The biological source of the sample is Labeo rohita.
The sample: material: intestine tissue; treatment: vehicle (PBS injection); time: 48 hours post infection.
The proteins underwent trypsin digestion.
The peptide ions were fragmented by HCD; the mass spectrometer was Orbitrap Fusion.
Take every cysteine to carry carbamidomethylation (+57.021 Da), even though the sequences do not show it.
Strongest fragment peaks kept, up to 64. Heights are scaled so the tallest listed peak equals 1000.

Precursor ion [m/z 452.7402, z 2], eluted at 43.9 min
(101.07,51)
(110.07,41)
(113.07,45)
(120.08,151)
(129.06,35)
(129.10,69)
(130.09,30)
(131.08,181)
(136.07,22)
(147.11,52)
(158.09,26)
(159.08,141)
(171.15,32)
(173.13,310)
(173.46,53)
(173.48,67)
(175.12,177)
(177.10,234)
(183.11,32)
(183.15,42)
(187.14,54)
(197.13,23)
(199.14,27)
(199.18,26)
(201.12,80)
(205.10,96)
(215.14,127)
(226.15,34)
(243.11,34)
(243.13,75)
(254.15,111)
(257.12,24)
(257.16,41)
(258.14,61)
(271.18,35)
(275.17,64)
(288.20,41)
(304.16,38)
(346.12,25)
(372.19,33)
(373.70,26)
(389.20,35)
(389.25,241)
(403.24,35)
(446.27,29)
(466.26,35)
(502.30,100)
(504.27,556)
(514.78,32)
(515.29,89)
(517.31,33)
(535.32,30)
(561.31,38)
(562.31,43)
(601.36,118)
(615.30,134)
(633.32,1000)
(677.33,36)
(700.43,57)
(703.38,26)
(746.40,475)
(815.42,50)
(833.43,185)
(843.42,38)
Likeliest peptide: ASLEDTLR 0.99
Molecular formula: C37H65N11O15; Calculated mass: 903.4662 Da; Bond coverage: 7 of 7; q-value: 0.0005; Precursor neutral mass: 903.466 Da
Fragment ions: {"131.08": "a2", "158.09": "y1-17", "159.08": "b2", "173.13": "int. SL-28", "175.12": "y1", "183.11": "int. SL-18", "187.14": "int. TL-28", "197.13": "int. TL-18", "201.12": "int. SL", "215.14": "int. TL", "243.13": "int. LE", "254.15": "b3-18", "271.18": "y2-17", "288.20": "y2", "346.12": "int. EDT", "373.70": "y6^2", "389.25": "y3", "504.27": "y4", "615.30": "y5-18", "633.32": "y5", "746.40": "y6", "815.42": "y7-18", "833.43": "y7"}